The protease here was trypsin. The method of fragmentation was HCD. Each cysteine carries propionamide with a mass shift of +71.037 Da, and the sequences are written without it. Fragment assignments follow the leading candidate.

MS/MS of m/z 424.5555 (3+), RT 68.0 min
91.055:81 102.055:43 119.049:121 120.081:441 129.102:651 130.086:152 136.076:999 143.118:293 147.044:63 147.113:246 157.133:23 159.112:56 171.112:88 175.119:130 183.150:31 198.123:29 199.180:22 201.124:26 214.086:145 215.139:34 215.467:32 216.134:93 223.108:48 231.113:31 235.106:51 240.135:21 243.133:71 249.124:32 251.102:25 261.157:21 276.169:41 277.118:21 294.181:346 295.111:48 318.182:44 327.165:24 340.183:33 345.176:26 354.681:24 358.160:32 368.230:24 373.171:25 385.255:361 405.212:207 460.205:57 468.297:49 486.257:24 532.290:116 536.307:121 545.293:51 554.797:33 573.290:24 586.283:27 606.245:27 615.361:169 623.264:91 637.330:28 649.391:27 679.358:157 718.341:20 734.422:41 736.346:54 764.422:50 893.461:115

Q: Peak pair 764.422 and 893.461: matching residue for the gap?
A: Spacing 129.039 -> glutamate (E), residue mass 129.043.

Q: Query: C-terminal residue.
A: K, lysine.

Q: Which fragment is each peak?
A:
  147.11 y1 +K
  294.18 y2 +F
  536.31 y4 +LE
  649.39 y5 +L
  764.42 y6 +D
  893.46 y7 +E
  554.80 y9 2+ +SK
  251.10 b2 +YS
  623.26 b5 +KED
  736.35 b6 +L
  129.10 y1-H2O
  130.09 y1-NH3
  276.17 y2-H2O
  405.21 y3-H2O
  606.25 b5-NH3
  718.34 b6-H2O
  223.11 a2
  198.12 int(SK-H2O)
  215.14 int(LE-CO)
  216.13 int(SK)
  243.13 int(LE)
  249.12 int(EF-CO)
  277.12 int(EF)
  327.17 int(SKE-H2O)
  345.18 int(SKE)
  358.16 int(EDL)
  373.17 int(KED)
  460.21 int(SKED)
  486.26 int(KEDL)
  102.06 immonium E
  120.08 immonium F
  136.08 immonium Y

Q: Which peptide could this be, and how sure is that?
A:
1. YSKEDLLEFK (prob. 0.99)

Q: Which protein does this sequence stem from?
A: DNA-directed RNA polymerase subunit alpha (rpoA, G9FI81, Phaeocystis antarctica), residues 276 to 285 (shared; other genes: 1).

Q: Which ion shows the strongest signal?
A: The signal at m/z 136.076 corresponds to immonium Y, namely the immonium ion of tyrosine.

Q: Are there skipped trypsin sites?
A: n = 1; after K3.